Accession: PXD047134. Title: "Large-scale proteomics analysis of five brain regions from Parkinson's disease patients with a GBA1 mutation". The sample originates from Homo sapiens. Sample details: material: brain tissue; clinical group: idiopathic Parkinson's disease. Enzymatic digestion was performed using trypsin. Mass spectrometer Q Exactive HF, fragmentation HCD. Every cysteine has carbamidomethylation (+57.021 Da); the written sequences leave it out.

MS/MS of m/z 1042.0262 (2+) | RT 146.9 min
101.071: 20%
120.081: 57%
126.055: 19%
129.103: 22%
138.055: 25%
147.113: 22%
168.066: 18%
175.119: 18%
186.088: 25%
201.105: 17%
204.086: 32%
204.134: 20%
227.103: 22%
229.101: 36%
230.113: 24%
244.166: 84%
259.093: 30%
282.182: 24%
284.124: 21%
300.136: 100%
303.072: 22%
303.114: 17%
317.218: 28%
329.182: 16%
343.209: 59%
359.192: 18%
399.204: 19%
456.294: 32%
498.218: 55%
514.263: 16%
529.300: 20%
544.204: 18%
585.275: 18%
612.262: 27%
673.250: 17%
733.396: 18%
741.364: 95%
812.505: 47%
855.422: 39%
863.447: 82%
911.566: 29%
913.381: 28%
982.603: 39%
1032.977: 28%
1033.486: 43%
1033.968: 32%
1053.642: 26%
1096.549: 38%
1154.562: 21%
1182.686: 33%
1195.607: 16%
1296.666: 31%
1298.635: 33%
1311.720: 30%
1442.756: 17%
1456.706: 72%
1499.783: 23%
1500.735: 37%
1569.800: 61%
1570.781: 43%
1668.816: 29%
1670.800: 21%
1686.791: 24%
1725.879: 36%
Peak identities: y1 +R (175.119); y3 +PA (343.209); y4 +L (456.294); y8 (812.505); y9 +V (911.566); y10 +A (982.603); y11 +A (1053.642); y12 +E (1182.686); y13 +E (1311.720); y14 +M (1442.756); y15 +G (1499.783); y17 +PE (1725.879); y17^2 (863.447); b2 +EE (259.093); internal LPA (282.182); internal PEG (284.124); internal AVAS (329.182); internal PEGME (544.204); internal PEGMEE (673.250)
Assignment: EEVPEGMEEAAVASVVLPAR
Confidence: 99%
Formula: C89H147N23O32S
Calculated monoisotopic mass: 2082.0303 Da
Precursor error: +3.6 ppm
Species: Homo sapiens
Precursor neutral mass: 2082.038 Da